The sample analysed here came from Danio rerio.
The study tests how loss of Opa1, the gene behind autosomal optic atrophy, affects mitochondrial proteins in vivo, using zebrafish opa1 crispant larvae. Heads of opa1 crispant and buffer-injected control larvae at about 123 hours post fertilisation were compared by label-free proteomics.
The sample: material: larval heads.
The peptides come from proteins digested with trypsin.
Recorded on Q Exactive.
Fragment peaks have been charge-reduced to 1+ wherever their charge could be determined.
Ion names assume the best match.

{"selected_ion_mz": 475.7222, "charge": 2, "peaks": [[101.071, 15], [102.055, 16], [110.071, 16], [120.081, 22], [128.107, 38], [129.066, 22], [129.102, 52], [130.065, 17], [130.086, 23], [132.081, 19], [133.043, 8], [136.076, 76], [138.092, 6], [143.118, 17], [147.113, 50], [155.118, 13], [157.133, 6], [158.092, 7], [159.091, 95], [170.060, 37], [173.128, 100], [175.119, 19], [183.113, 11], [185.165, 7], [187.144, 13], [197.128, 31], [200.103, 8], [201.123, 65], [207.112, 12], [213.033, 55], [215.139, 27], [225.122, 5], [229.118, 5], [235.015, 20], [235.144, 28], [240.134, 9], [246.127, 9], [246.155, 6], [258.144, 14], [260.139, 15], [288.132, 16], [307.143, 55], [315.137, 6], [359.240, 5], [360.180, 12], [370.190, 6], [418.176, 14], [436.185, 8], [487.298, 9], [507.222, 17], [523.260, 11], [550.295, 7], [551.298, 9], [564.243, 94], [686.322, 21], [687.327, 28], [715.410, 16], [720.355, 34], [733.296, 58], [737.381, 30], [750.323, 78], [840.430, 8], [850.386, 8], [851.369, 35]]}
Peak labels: 101.07 [int(GA-CO)], 102.06 [immonium E], 129.07 [int(GA)], 129.10 [y1-H2O+], 130.09 [y1-NH3+], 133.04 [immonium C(cam)], 147.11 [y1+], 159.09 [immonium W], 173.13 [a2+], 183.11 [b2-H2O+], 201.12 [b2+], 260.14 [int(TW-CO)], 288.13 [int(TW)], 307.14 [y2+], 418.18 [y3-H2O+], 436.19 [y3+], 507.22 [y4+], 564.24 [y5+], 733.30 [y6-NH3+], 750.32 [y6+], 851.37 [y7+]
Call: VTWGAEC[+57.0215]K 0.99
Formula: C41H63N11O13S
Theoretical neutral mass: 949.4328 Da
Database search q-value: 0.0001
Protein: Vitellogenin 2 (vtg2, Q1MTC4)
Protein positions: 1229-1236
Species: Danio rerio
Measured neutral mass: 949.430 Da